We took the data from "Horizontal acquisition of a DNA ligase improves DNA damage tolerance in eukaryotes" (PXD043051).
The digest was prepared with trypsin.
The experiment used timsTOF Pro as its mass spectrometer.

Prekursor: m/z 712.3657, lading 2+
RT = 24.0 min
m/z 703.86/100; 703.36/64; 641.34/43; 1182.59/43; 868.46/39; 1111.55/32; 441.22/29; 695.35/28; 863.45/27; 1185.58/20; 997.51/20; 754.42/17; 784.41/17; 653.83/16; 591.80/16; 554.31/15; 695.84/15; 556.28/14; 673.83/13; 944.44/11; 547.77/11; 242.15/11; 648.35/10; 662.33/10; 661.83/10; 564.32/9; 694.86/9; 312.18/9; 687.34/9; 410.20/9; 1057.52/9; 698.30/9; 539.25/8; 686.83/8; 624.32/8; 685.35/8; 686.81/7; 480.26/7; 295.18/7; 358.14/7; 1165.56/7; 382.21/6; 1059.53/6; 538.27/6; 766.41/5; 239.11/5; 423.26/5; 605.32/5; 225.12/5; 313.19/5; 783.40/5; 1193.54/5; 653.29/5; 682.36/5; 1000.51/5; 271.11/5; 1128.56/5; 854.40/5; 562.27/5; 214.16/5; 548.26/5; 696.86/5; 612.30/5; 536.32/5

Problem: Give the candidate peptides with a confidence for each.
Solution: LQANESNIELHR - 0.95

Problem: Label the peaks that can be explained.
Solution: 703.86 is parent-NH3 2+ | 703.36 is parent-H2O 2+ | 1182.59 is y_10 | 868.46 is y_7 | 1111.55 is y_9 | 997.51 is y_8 | 591.80 is y_10 2+ | 554.31 is y_4 | 556.28 is b_5 | 547.77 is y_9-NH3 2+ | 242.15 is b_2 | 312.18 is y_2 | 410.20 is b_4-NH3 | 539.25 is b_5-NH3 | 295.18 is b_3-H2O | 1165.56 is y_10-NH3 | 538.27 is b_5-H2O | 225.12 is b_2-NH3 | 313.19 is b_3 | 214.16 is a_2

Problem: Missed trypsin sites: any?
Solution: Count: 0.

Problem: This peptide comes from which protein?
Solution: Tyrosine-protein phosphatase non-receptor type 23 (IZO911_LOCUS8056, A0A813UE45, Adineta steineri), residues 539 to 550; number of other genes with the same peptide: 7.

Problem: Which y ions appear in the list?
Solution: y2, y4, y7, y8, y9 and y10.

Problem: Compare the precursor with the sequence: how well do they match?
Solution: -3.3 ppm, based on a calculated m/z of 712.3680.